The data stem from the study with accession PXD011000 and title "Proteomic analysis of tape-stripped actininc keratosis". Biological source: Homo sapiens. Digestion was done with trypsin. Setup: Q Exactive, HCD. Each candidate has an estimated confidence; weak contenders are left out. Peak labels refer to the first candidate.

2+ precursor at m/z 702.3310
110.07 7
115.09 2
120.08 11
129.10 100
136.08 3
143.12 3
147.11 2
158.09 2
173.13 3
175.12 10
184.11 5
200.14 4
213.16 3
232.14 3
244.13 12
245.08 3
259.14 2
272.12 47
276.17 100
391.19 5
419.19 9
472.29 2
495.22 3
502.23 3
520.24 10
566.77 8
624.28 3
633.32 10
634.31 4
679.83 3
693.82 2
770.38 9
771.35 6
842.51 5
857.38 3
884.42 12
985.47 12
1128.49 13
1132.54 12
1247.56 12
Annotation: y1 at 175.12; y2 at 276.17; y3 at 391.19; y5 at 633.32; y6 at 770.38; y8 at 985.47; y9 at 1132.54; y9²⁺ at 566.77; y10 at 1247.56; y10²⁺ at 624.28; b2 at 272.12; b3 at 419.19; b4 at 520.24; b7 at 884.42; b9 at 1128.49; y1-NH3 at 158.09; y2-NH3 at 259.14; b4-H2O at 502.23; a1 at 129.10; a2 at 244.13; precursor-NH3²⁺ at 693.82; int. ED at 245.08; int. HLED at 495.22; H immonium at 110.07; F immonium at 120.08
Assignment: [Carbamidomethyl]-VDFTNHLEDTR
Confidence: fairly high
Close rivals: n/a
Modified residues: carbamidomethylation on the N-terminus | Molecular formula: C59H90N18O22 | Mass error: -0.2 ppm | Taxon: Homo sapiens